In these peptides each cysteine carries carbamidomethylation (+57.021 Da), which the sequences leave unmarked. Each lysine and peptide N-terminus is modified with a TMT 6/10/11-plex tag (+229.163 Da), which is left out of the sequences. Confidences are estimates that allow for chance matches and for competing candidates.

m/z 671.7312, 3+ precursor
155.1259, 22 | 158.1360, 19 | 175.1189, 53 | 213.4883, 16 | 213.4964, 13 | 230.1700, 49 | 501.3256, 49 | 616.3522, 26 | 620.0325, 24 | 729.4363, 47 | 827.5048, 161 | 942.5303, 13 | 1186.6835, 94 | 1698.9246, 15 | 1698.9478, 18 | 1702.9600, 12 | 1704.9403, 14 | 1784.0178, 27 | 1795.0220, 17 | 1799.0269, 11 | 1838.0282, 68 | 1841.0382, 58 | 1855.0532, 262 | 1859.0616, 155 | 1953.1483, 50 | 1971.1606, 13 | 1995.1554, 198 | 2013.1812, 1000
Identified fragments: [(175.1189, "y1"), (230.1700, "tag ion"), (827.5048, "y5"), (942.5303, "y6"), (1186.6835, "b7"), (2013.1812, "p")]
Call: GENALKDAHSKR
Probability correct: 90%
Alternative assignments: -
Mods: only the fixed ones
Chemical formula: C78[13C]12H152N23[15N]3O25
Calculated mass: 2012.1736 Da
Error: -0.9 ppm
Share of listed intensity explained: 55%
Neutral mass: 2012.172 Da
Stretches of unproven order: G1-K6, A8-K11

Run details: Material from Homo sapiens was analysed. The sample: material: esophageal biopsy; multiplexed: Barrett's esophagus, paired adjacent normal and non-Barrett's control biopsies. Digestion: trypsin. The spectra were recorded on Q Exactive HF-X. Multiply charged fragments may be listed at their singly charged m/z, since the data were charge-deconvoluted.